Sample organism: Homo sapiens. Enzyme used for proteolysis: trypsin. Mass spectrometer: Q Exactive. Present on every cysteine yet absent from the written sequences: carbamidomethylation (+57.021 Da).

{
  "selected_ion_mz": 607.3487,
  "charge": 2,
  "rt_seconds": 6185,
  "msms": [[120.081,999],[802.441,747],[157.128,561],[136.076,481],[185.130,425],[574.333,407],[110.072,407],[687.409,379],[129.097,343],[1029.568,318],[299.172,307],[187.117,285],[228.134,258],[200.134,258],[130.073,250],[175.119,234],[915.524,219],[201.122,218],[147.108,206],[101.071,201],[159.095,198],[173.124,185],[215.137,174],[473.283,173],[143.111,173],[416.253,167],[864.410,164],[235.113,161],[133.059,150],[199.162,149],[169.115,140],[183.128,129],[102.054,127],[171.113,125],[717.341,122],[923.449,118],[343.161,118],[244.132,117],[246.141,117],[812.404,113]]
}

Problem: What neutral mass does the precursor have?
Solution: 1212.683 Da. Working: subtract the proton mass 1.00728 from the m/z, then multiply by 2.

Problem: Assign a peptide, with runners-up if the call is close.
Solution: ALNLDITGQLR (almost certain)

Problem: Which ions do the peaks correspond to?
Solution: imm. Q at 101.071, y1+ at 175.119, b2+ at 185.130, b3+ at 299.172, internal NLD at 343.161, y4+ at 473.283, y5+ at 574.333, y6+ at 687.409, y7+ at 802.441, y8+ at 915.524, y9+ at 1029.568

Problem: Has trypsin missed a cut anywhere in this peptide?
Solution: Missed sites: 0.

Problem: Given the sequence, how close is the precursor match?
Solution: The m/z calculates to 607.3486, so the error is +0.2 ppm.

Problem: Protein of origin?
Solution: BPI fold-containing family B member 2 (BPIFB2, Q8N4F0), residues 276 to 286.

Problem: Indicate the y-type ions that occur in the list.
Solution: y1, y4, y5, y6, y7, y8 and y9.